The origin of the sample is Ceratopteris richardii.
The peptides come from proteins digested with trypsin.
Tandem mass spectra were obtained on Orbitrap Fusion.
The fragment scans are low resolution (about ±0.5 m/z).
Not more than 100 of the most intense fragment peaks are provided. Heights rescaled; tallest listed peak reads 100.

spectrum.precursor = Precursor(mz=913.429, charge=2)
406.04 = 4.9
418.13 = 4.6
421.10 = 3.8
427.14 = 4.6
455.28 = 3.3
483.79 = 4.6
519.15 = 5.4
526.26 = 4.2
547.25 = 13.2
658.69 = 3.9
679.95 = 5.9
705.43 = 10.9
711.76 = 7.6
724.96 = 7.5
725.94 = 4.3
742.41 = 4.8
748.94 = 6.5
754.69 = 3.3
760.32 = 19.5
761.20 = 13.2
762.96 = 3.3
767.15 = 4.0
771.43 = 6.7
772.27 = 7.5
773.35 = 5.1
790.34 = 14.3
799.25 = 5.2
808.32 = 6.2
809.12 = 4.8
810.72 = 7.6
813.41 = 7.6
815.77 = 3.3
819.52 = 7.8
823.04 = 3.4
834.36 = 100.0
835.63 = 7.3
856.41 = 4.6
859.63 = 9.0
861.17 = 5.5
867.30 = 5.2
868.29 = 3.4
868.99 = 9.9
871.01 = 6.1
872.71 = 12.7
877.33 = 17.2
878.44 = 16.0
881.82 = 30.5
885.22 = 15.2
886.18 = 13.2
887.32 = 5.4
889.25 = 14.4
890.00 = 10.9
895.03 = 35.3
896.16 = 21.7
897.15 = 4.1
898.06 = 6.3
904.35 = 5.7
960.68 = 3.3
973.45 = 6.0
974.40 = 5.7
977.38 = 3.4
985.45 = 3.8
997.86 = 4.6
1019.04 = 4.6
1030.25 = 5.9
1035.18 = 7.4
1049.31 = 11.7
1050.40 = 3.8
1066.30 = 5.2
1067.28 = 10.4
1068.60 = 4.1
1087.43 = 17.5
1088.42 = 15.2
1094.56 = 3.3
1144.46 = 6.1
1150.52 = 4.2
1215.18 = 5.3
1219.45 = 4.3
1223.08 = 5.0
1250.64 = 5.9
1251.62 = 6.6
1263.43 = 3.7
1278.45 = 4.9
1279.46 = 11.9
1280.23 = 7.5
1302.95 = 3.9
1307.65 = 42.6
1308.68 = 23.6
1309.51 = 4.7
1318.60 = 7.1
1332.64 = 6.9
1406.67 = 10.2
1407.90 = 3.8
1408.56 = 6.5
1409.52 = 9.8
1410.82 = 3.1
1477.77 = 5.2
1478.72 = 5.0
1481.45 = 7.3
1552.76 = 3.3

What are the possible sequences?
- SNM[+15.9949]AVGYNNVNVEAATR	99%

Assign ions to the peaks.
- 418.13: y4
- 519.15: b5
- 547.25: y5
- 742.41: y7-H2O
- 760.32: y7
- 973.45: y9
- 1049.31: b10-NH3
- 1050.40: b10-NH3 isotope
- 1087.43: y10
- 1088.42: y10 isotope
- 1250.64: y11
- 1279.46: b12
- 1307.65: y12
- 1308.68: y12 isotope
- 1406.67: y13
- 1408.56: b13
- 1477.77: y14
- 1478.72: y14 isotope

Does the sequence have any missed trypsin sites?
Missed cleavages: none.

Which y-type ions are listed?
y4, y5, y7, y9, y10, y11, y12, y13 and y14.

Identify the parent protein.
glycerate dehydrogenase (KP509_01G038500, A0A8T2VJ06), residues 92 to 108.